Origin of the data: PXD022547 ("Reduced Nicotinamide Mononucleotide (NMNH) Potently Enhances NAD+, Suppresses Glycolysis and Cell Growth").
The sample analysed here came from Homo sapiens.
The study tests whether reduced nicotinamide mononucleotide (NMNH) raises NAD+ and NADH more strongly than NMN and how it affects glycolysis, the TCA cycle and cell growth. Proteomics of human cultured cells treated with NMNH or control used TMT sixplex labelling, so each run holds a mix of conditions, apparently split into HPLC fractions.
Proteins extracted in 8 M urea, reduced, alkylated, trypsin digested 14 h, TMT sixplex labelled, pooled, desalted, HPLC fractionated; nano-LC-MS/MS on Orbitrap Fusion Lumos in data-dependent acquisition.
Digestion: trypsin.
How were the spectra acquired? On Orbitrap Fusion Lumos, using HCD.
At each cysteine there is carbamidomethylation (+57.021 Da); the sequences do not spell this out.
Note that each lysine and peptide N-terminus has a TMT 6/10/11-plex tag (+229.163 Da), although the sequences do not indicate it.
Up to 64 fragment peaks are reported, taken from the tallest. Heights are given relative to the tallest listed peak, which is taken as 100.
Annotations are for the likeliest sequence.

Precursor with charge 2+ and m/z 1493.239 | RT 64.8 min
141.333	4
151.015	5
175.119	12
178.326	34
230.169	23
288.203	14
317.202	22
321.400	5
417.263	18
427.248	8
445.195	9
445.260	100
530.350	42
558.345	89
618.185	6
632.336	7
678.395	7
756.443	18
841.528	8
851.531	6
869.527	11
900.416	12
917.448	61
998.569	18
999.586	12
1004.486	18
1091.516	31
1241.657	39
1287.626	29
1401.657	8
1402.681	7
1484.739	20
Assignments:
175.119,y1 +R
288.203,y2 +L
632.336,y5 +SQE
917.448,y8 +PGM
1004.486,y9 +S
1091.516,y10 +S
1287.626,y12 +PV
317.202,b1 +S
445.260,b2 +Q
558.345,b3 +L
756.443,b5 +PT
869.527,b6 +L
998.569,b7 +E
1241.657,b9 +QD
900.416,y8-NH3
427.248,b2-H2O
417.263,a2
530.350,a3
841.528,a6
1484.739,p-NH3^2+
230.169,cleaved tag
Possible identities: {"SQLPTLEQDGGTQNPVSSPGMSQELR": "firm, 99%"}
Modified residues: only the fixed ones; Formula: C121[13C]4H206N35[15N]O46S; Theoretical neutral mass: 2984.4712 Da; Bond coverage: 14 of 25; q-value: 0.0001; Protein's organism: Homo sapiens; Observed mass: 2984.463 Da; Residues the ladder does not order: P4-T5, Q8-D9, G10-N14, P15-V16, P19-M21, S22-E24